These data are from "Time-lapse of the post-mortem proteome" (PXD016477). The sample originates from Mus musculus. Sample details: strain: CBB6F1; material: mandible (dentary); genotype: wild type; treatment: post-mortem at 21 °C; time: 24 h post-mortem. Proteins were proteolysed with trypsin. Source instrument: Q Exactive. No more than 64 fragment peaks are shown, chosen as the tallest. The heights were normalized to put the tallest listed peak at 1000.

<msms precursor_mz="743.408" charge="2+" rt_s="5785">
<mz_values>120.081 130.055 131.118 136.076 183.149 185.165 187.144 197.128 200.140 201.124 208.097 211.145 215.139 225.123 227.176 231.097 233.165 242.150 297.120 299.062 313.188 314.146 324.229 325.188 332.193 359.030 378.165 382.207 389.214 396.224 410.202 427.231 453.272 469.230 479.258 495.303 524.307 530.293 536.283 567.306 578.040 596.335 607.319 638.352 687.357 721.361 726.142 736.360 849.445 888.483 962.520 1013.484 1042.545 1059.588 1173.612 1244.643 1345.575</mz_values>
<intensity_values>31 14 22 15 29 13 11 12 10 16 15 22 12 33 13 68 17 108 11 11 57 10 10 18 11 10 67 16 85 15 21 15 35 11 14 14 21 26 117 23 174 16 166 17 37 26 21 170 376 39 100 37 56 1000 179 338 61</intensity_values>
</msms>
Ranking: {"LQANPILEAFGNAK": 0.50, "IQANPLLEAFGNAK": 0.50}
What each peak is, assuming the first: {"1059.588": "y10", "849.445": "y8", "1173.612": "y11", "736.360": "y7", "607.319": "y6", "536.283": "y5", "242.150": "b2", "962.520": "y9", "389.214": "y4", "313.188": "b3", "1042.545": "y10-NH3", "453.272": "int. PILE", "225.123": "b2-NH3", "120.081": "immonium F", "183.149": "int. PI-CO", "530.293": "y10^2", "211.145": "int. PI", "410.202": "b4-NH3", "524.307": "int. PILEA", "325.188": "int. NPI", "201.124": "y2-NH3", "396.224": "int. ANPI", "427.231": "b4", "227.176": "int. IL", "332.193": "y3", "324.229": "int. PIL", "314.146": "int. QAN", "200.140": "y2-H2O"}